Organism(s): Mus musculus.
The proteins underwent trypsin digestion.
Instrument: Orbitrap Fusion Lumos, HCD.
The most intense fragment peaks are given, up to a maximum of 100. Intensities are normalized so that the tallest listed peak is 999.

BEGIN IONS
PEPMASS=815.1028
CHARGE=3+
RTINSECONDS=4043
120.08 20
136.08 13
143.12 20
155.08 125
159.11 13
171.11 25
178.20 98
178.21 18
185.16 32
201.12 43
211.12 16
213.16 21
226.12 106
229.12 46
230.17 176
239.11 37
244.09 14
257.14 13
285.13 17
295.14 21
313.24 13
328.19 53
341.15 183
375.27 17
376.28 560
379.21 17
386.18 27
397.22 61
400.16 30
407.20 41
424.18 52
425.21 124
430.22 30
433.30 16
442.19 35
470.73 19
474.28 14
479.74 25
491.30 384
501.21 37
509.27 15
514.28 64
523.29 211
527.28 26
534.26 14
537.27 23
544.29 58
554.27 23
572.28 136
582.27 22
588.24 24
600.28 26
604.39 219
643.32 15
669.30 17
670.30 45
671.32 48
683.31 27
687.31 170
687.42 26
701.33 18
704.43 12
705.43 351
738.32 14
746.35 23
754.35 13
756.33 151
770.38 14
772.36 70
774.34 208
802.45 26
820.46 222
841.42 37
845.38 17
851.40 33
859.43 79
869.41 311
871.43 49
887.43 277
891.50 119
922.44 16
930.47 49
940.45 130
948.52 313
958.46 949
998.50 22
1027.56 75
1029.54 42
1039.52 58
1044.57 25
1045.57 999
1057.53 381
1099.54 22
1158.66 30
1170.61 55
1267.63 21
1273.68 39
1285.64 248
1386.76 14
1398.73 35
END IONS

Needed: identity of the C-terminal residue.
Lysine, K.

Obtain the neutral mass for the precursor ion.
It comes to 2442.287 Da, via (m/z − 1.00728) × 3.

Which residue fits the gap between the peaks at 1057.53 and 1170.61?
Spacing 113.08 -> leucine or isoleucine (L/I), residue mass 113.08.

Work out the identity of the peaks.
120.08 [Imm-F], 143.12 [int AV-CO], 155.08 [int PG], 159.11 [a2], 171.11 [int AV], 185.16 [int VI-CO], 201.12 [int VT], 211.12 [int TH-CO], 213.16 [int VI], 226.12 [int PGA], 229.12 [int ID], 230.17 [intact tag], 239.11 [int TH], 244.09 [int GAD], 257.14 [int HF-CO], 285.13 [int HF], 328.19 [int VID], 341.15 [int PGAD], 376.28 [y1], 386.18 [int THF], 397.22 [a4], 400.16 [int HFD], 407.20 [b4-H2O], 425.21 [b4], 442.19 [int PGADT], 470.73 [b9-H2O++], 474.28 [y2-NH3], 479.74 [b9++], 491.30 [y2], 501.21 [int THFD], 514.28 [y8-H2O++], 523.29 [y8++], 544.29 [a5], 554.27 [b5-H2O], 572.28 [b5], 604.39 [y3], 643.32 [b12++], 669.30 [b6-H2O], 687.31 [b6], 687.42 [y4-H2O], 705.43 [y4], 746.35 [a7], 756.33 [b7-H2O], 774.34 [b7], 802.45 [y5-H2O], 820.46 [y5], 859.43 [a8], 869.41 [b8-H2O], 887.43 [b8], 891.50 [y6], 930.47 [a9], 940.45 [b9-H2O], 948.52 [y7], 958.46 [b9], 1027.56 [y8-H2O], 1029.54 [a10], 1039.52 [b10-H2O], 1045.57 [y8], 1057.53 [b10], 1158.66 [y9], 1170.61 [b11], 1267.63 [b12-H2O], 1273.68 [y10], 1285.64 [b12], 1386.76 [y11], 1398.73 [b13]

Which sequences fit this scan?
SVTHFDSLAVIDIPGADTLDK[TMT6plex] [0.99]

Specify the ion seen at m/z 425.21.
Ion: b4. m/z: 425.21. Corresponds to the first 4 residues (SVTH), charge 1+.

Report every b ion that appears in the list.
b4, b5, b6, b7, b8, b9, b10, b11, b12 and b13.

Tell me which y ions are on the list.
y1, y2, y3, y4, y5, y6, y7, y8, y9, y10 and y11.

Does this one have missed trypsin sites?
No site was missed.